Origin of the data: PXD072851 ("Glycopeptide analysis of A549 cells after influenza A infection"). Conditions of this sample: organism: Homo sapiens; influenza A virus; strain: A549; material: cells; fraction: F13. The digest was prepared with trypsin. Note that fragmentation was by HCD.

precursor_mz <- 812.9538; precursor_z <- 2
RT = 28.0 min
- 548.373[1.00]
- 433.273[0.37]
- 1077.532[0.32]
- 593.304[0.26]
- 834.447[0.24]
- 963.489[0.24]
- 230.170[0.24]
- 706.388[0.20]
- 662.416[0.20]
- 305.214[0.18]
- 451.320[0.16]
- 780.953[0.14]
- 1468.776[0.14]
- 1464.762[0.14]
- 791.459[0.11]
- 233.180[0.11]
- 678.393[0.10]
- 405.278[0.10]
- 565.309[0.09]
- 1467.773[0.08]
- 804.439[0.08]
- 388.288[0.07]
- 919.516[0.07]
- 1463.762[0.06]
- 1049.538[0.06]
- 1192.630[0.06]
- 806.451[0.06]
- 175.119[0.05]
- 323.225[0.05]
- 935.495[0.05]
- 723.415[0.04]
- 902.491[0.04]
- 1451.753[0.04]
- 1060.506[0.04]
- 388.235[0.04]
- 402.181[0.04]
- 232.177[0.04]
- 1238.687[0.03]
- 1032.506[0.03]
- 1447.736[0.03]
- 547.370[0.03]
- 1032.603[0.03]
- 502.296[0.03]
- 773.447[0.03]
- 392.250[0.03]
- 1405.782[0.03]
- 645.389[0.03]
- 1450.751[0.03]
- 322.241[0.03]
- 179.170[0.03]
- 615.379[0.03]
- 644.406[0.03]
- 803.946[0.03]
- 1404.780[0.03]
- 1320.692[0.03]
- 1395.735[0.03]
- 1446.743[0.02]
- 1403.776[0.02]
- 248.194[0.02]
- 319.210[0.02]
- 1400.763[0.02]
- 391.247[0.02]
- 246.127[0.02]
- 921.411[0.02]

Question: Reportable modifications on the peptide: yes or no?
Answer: Yes, a TMTpro tag on the N-terminus, carbamidomethylation on C2 and a TMTpro tag on K8.

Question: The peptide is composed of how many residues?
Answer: Number of residues: 8.

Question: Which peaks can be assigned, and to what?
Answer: y1 +K(tmtpro) = 451.320, y2 +P = 548.373, y3 +N = 662.416, y4 +E = 791.459, y5 +Q = 919.516, y6 +L = 1032.603, y7 +C(cam) = 1192.630, b1 +(tmtpro)-Q = 433.273, b2 +C(cam) = 593.304, b3 +L = 706.388, b4 +Q = 834.447, b5 +E = 963.489, b6 +N = 1077.532, y3-H2O = 644.406, y3-NH3 = 645.389, y4-H2O = 773.447, y5-NH3 = 902.491, b6-NH3 = 1060.506, a1 = 405.278, a2 = 565.309, a3 = 678.393, a4 = 806.451, a5 = 935.495, a6 = 1049.538, parent-H2O++ = 803.946, parent-NH3++ = 804.439, int. C(cam)LQ = 402.181, cleaved tag = 305.214

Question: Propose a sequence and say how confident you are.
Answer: (tmtpro)-QC(cam)LQENPK(tmtpro) (confidence 0.99)